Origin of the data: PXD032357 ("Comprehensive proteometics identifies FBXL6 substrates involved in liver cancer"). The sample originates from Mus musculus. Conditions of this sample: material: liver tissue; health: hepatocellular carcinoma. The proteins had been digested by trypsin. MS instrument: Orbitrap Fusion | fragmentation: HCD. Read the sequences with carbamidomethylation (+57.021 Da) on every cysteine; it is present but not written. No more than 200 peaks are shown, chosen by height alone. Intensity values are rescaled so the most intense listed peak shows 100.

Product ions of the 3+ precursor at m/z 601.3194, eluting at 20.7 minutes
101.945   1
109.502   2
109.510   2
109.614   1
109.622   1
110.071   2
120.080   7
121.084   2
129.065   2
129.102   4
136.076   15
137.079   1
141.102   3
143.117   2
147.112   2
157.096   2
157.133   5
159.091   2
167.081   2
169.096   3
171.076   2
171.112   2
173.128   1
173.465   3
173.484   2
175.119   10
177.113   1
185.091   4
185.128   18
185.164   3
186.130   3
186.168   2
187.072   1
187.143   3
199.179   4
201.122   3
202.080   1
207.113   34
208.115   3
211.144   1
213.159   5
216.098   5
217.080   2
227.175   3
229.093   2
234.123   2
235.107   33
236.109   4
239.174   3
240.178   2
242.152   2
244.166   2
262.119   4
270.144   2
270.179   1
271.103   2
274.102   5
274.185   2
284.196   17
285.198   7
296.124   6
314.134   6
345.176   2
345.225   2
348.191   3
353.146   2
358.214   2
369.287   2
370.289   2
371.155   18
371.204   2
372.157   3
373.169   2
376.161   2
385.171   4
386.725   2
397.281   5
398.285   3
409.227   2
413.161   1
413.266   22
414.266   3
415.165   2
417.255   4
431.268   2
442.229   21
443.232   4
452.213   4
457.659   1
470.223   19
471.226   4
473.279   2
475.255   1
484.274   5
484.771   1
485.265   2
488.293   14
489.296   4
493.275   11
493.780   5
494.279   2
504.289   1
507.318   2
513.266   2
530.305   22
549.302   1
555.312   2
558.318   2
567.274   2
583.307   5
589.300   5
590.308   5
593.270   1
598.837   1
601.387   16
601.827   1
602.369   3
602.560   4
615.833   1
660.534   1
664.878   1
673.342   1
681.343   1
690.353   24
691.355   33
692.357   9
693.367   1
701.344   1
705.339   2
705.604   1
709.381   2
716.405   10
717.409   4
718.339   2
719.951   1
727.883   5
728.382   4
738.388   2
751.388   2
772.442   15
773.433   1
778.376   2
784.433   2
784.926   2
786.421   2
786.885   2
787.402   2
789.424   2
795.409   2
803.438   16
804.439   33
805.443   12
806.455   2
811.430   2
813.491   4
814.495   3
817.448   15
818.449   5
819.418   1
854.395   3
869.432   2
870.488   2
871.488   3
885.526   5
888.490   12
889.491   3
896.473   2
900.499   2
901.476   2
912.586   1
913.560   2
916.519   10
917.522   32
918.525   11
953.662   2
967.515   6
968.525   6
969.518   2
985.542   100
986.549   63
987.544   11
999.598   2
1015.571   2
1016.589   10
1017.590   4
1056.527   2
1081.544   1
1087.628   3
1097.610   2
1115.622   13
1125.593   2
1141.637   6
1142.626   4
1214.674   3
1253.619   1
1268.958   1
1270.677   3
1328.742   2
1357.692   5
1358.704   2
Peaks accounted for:
- y1 +R, 175.119
- y2 +K[GG], 417.255
- y3 +A, 488.293
- y5 +DI, 716.405
- y6 +T, 817.448
- y6^2, 409.227
- y7 +A, 888.490
- y8 +P, 985.542
- y8^2, 493.275
- y10 +GV, 1141.637
- y11 +E, 1270.677
- y12 +S, 1357.692
- y13^2 +P, 727.883
- y14^2 +L, 784.433
- b2 +AY, 235.107
- b3 +L, 348.191
- b7, 718.339
- y8-H2O^2, 484.274
- a2, 207.113
- prec^2, 901.476
- int PAT, 270.144
- int SEG, 274.102
- int PSE-H2O, 296.124
- int PSE, 314.134
- int PSEG, 371.155
- int SEGV, 373.169
- int PATD, 385.171
- int PSEGV, 470.223
- int PSEGVP, 567.274
- Y immonium, 136.076
- Y immonium isotope, 137.079
- a2 isotope, 208.115
- b2 isotope, 236.109
- int PSEG isotope, 372.157
- int PSEGV isotope, 471.226
- y8-H2O^2 isotope, 484.771
- y3 isotope, 489.296
- y8^2 isotope, 493.780
- y8^2 2nd isotope, 494.279
- y5 isotope, 717.409
- y13^2 isotope, 728.382
- y6 isotope, 818.449
- y7 isotope, 889.491
- y8 isotope, 986.549
- y8 2nd isotope, 987.544
- y12 isotope, 1358.704
Ranking:
1) AYLPSEGVPATDIAK[GG]R, firm, 99%
Mods: a diglycine remnant of ubiquitin on K15 | Calculated monoisotopic mass: 1800.9370 Da | Mass error: -0.4 ppm | Share of listed intensity explained: 42% | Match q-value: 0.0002 | Order not shown by the fragments: A1-Y2, D12-I13